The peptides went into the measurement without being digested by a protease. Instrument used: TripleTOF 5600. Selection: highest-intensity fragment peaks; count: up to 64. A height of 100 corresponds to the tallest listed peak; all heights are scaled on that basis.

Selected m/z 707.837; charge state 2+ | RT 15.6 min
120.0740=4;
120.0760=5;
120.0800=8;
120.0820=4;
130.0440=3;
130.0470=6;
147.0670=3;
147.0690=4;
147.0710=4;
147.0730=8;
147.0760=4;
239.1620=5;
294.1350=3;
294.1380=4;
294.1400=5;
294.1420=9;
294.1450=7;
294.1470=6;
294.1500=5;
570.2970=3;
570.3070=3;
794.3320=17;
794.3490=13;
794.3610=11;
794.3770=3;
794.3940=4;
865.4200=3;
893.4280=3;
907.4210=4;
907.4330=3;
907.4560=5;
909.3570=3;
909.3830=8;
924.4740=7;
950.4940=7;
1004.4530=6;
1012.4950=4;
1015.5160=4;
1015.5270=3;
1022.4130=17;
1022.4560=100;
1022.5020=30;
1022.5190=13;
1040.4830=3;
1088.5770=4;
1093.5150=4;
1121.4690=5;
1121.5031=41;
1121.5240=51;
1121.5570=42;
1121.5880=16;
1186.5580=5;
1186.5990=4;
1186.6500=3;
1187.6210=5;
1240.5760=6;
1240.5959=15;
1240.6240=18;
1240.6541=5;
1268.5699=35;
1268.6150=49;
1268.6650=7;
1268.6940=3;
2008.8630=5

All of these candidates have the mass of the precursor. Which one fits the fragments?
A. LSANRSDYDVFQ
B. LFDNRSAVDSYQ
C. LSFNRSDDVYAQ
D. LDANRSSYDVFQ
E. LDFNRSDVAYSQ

Best fit: D

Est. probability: 99%
Labelled peaks: 120.0800 immonium F | 130.0470 y1-NH3 | 147.0760 y1 | 294.1450 y2 | 570.2970 b5 | 907.4210 b8 | 1004.4530 b9-H2O | 1022.4560 b9 | 1093.5150 a10 | 1121.5240 b10 | 1186.5580 y10 | 1240.5959 a11 | 1268.5699 b11